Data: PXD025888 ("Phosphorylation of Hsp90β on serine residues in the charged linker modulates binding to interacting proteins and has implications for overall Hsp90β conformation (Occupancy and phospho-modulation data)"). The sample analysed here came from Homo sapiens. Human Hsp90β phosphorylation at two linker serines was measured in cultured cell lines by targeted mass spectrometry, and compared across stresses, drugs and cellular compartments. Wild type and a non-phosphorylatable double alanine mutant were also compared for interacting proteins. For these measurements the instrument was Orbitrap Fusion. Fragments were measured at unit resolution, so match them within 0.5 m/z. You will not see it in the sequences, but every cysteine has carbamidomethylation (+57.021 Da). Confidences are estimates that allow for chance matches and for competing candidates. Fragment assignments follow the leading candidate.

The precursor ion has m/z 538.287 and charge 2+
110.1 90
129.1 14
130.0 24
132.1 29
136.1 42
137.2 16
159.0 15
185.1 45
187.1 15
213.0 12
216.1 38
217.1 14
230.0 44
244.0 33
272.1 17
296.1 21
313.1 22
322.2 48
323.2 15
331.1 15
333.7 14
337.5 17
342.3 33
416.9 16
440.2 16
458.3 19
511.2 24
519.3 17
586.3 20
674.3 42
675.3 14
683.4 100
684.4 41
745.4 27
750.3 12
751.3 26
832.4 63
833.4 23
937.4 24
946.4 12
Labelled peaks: 185.1 -> y1 +R(+10), 440.2 -> y4 +GVV, 674.3 -> y6 +HP, 745.4 -> y7 +A, 832.4 -> y8 +S, 416.9 -> y8^2, 244.0 -> b2 +GW, 331.1 -> b3 +S, 519.3 -> y5-18, 313.1 -> b3-18, 216.1 -> a2, 511.2 -> a5, 110.1 -> H immonium, 159.0 -> W immonium, 833.4 -> y8 iso1
Top hit: GWSAHPGVVR(+10)
Probability: 0.99
Mods: a heavy SILAC label on R10
Formula: C42[13C]6H72N12[15N]4O12
Calculated mass: 1074.5598 Da
Share of listed intensity explained: 43%
Cleavages seen: 5 of 9
Measured neutral mass: 1074.559 Da
Residues the ladder does not order: G1-W2, H5-P6, G7-V9